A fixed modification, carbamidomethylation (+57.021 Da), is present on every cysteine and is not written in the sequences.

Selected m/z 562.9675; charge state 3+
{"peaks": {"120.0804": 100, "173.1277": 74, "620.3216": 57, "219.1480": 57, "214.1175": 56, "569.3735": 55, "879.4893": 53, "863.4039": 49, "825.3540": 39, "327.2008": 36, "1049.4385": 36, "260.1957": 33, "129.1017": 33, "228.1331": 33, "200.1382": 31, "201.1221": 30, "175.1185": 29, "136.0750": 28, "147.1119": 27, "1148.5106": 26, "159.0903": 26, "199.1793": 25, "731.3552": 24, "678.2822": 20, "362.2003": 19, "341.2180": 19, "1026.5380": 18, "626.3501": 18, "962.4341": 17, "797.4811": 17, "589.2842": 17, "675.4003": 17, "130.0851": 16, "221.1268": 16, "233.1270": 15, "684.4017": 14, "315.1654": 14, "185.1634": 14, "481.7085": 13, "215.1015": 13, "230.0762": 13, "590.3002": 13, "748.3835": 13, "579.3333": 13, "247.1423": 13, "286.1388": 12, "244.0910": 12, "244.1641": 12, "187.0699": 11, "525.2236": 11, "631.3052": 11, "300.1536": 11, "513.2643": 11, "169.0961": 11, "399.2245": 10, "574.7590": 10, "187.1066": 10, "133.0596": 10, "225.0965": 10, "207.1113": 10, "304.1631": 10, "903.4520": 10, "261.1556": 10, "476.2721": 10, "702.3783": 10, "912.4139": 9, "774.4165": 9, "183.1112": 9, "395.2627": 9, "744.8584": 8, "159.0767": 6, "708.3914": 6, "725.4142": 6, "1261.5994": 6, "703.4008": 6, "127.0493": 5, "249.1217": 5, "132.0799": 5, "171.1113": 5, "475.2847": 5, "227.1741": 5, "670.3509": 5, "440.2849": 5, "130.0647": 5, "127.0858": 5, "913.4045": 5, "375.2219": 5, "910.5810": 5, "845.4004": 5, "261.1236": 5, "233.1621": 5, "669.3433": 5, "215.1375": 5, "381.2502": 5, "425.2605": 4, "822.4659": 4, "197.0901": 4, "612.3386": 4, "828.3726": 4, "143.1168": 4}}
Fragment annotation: 129.10 = y1-H2O, 130.09 = y1-NH3, 147.11 = y1, 197.09 = b2-NH3, 214.12 = b2, 260.20 = y2, 286.14 = int. GEV, 300.15 = int. IGE, 327.20 = b3, 341.22 = int. NII, 375.22 = y3, 399.22 = int. IGEV, 440.28 = b4, 476.27 = y4, 620.32 = y6, 626.35 = b6, 708.39 = b7-NH3, 725.41 = b7, 731.36 = y7-NH3, 748.38 = y7, 845.40 = y8-H2O, 863.40 = y8
Putative IDs:
1. VNIIGEVVDQGSTDLK 99%
Elemental formula: C72H123N19O27; Calculated mass: 1685.8836 Da; Precursor mass error: -1.7 ppm; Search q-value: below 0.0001; From protein: Gamma-adducin (Add3, Q9QYB5); Species: Mus musculus; Precursor neutral mass: 1685.881 Da; Residues the ladder does not order: V1-N2, G5-E6, G11-S12
Probable co-eluting peptide: SLNLLVSHFMENER/3 at m/z 563.62, with 175.12 = y1, 201.12 = b2, 315.17 = b3, 678.28 = y5, 825.35 = y6, 1049.44 = y8, 1148.51 = y9, 1261.60 = y10

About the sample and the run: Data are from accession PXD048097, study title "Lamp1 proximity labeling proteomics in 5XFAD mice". Biological source: Mus musculus. The digest was prepared with trypsin. Instrument: Q Exactive (fragmentation by HCD).